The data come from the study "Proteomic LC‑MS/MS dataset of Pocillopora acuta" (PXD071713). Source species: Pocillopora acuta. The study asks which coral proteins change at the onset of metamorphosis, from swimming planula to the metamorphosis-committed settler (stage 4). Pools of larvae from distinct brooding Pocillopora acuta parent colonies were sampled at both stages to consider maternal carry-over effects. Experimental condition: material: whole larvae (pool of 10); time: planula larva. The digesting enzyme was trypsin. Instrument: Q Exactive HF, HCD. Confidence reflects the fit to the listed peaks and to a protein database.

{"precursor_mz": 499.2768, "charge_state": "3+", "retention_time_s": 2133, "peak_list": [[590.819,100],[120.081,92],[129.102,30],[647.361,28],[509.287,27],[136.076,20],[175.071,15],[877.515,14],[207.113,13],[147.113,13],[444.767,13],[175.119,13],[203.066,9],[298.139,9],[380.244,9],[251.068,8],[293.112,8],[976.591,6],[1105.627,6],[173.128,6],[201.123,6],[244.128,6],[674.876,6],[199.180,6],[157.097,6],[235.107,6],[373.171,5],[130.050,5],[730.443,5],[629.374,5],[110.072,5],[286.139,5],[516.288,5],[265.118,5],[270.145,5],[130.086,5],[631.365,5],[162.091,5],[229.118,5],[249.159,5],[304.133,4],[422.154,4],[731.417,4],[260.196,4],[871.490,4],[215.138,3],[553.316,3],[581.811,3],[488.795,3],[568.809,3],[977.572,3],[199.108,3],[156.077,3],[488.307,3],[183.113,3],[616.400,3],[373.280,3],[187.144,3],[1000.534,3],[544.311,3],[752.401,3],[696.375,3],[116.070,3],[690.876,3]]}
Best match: FSGVEVFNKDLLK - 99%
Mods: none | Theoretical neutral mass: 1494.8082 Da | Matched intensity: 39% | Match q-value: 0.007 | Order not shown by the fragments: G3-V4
Fragment annotation: 120.081 (Imm-F), 129.102 (y_1-H2O), 130.086 (y_1-NH3), 147.113 (y_1), 187.144 (y_3^2+), 207.113 (a_2), 235.107 (b_2), 244.128 (int. SGV), 260.196 (y_2), 286.139 (int. GVE), 373.171 (int. SGVE), 373.280 (y_3), 488.307 (y_4), 488.795 (y_8^2+), 544.311 (y_9-H2O^2+), 553.316 (y_9^2+), 616.400 (y_5), 631.365 (y_11^2+), 674.876 (y_12^2+), 730.443 (y_6), 877.515 (y_7), 976.591 (y_8), 1105.627 (y_9)